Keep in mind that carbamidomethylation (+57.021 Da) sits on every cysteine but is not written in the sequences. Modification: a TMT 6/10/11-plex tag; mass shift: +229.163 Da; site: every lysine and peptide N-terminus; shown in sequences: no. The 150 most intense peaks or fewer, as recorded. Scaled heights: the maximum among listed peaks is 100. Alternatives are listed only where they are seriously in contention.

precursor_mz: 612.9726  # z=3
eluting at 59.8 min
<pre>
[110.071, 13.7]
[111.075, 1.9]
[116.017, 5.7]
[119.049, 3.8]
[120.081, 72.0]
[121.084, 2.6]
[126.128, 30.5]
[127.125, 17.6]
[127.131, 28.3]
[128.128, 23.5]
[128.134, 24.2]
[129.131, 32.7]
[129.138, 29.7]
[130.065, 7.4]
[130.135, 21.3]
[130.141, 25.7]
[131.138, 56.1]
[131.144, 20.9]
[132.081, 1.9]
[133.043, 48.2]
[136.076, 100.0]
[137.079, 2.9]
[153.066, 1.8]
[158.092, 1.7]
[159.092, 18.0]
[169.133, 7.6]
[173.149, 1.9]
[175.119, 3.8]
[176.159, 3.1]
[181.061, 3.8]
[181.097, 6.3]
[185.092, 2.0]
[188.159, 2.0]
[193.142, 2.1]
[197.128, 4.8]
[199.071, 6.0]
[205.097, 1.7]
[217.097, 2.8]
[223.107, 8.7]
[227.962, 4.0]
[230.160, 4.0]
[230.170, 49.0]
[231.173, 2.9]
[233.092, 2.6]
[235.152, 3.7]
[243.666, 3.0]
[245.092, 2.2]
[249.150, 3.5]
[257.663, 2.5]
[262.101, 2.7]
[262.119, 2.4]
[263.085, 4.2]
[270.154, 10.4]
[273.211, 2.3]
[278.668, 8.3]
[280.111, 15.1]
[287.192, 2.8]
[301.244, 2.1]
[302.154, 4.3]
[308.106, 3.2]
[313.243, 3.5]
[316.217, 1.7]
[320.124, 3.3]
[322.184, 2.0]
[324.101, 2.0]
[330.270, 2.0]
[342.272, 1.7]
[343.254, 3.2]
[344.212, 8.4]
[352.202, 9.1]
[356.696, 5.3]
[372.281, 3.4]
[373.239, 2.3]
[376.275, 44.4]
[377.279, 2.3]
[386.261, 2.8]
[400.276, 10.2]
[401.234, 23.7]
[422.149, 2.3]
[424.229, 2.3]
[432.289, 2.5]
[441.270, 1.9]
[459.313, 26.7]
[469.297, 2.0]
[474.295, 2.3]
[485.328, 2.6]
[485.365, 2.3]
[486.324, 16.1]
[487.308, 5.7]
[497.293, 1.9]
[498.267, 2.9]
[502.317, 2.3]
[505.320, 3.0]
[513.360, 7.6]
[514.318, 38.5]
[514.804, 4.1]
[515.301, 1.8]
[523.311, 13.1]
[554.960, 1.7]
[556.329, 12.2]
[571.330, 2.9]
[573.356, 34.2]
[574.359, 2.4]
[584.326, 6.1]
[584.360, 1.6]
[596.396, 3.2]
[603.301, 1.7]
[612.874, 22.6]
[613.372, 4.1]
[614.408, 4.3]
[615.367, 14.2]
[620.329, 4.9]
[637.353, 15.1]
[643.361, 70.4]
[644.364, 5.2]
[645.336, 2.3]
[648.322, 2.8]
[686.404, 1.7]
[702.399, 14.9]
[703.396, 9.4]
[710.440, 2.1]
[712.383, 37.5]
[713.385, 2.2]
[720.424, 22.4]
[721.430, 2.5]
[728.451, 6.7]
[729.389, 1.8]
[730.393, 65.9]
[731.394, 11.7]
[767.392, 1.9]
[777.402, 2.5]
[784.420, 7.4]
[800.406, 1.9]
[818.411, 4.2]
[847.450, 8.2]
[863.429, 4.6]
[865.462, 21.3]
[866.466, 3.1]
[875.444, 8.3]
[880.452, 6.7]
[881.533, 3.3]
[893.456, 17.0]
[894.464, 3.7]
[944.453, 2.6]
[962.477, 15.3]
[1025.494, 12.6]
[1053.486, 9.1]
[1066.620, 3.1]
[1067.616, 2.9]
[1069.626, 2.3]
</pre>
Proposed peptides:
1. NGLESYCFNM[+15.9949]K - very strong
Formula: C74[13C]8H127N17[15N]2O24S2; Monoisotopic mass: 1835.8952 Da; Error: +0.4 ppm; Intensity explained: 75%; Bond coverage: 10 of 10; Source protein: Heat shock 70 kDa protein cognate 4 (Hsc70-4, P11147); Order not fixed by the main ion series: none
Ion assignments:
mz,ion
136.076,Imm-Y
120.081,Imm-F
643.361,b4
730.393,b5
131.138,reporter
230.170,intact tag
133.043,Imm-C(cam)
376.275,y1
514.318,b3
712.383,b5-H2O
573.356,y3-CH4SO
129.131,reporter
126.128,reporter
129.138,reporter
127.131,reporter
459.313,y2-CH4SO
130.141,reporter
128.134,reporter
401.234,b2
128.128,reporter
720.424,y4-CH4SO
865.462,a6
130.135,reporter
131.144,reporter
127.125,reporter
893.456,b6
486.324,a3
280.111,CF-CO internal
637.353,y3
702.399,a5
615.367,a4
523.311,y2
1025.494,a7
731.394,b5+i
703.396,a5+i
1053.486,b7
344.212,b1
875.444,b6-H2O
784.420,y4
880.452,y5-CH4SO
644.364,b4+i
620.329,y3-NH3
894.464,b6+i
308.106,CF internal
866.466,a6+i
137.079,Imm-Y+i
231.173,intact tag+i
944.453,y5
121.084,Imm-F+i
721.430,y4-CH4SO+i
262.119,FN internal
574.359,y3-CH4SO+i
377.279,y1+i
422.149,CFN internal
373.239,a2
713.385,b5-H2O+i
324.101,YC internal
497.293,b3-NH3
767.392,y4-NH3
316.217,a1

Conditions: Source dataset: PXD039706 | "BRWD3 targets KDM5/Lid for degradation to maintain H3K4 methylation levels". This one is from Drosophila melanogaster. Recorded for this sample: material: embryos; time: 18-24 h after egg laying; extract: anti-HA immunoprecipitation; mixed conditions: BRWD3-HA IP and Oregon-R control IP, 3 replicates each. The protein sample was treated with trypsin for digestion. The peptide ions were fragmented by HCD; the mass spectrometer was Orbitrap Fusion.